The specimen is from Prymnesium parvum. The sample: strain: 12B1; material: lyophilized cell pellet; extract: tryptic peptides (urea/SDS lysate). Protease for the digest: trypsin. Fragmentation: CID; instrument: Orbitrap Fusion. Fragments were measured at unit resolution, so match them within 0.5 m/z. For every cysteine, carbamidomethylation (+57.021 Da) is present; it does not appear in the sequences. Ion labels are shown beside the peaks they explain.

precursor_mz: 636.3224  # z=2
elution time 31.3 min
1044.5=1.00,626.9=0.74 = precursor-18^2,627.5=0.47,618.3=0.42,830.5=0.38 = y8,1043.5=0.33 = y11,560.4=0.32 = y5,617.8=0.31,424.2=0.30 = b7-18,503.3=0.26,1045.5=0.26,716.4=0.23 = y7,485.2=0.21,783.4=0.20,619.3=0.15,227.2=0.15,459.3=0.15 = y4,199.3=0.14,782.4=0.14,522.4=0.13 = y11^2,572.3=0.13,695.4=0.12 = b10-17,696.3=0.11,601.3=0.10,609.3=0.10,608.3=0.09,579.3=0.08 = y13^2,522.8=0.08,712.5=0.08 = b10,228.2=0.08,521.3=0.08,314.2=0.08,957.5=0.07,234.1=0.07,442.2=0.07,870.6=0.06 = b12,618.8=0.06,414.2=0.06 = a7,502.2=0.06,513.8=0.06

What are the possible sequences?
#1 GGGGGGVNGVTGQVR: 99%

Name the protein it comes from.
WD repeat protein mio zinc-ribbon like domain-containing protein (AB1Y20_007789, A0AB34IT14), residues 155 to 169.

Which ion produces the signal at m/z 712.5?
m/z 712.5 is due to b10, that is, the first 10 residues (GGGGGGVNGV), charge 1+.

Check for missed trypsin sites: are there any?
There are none.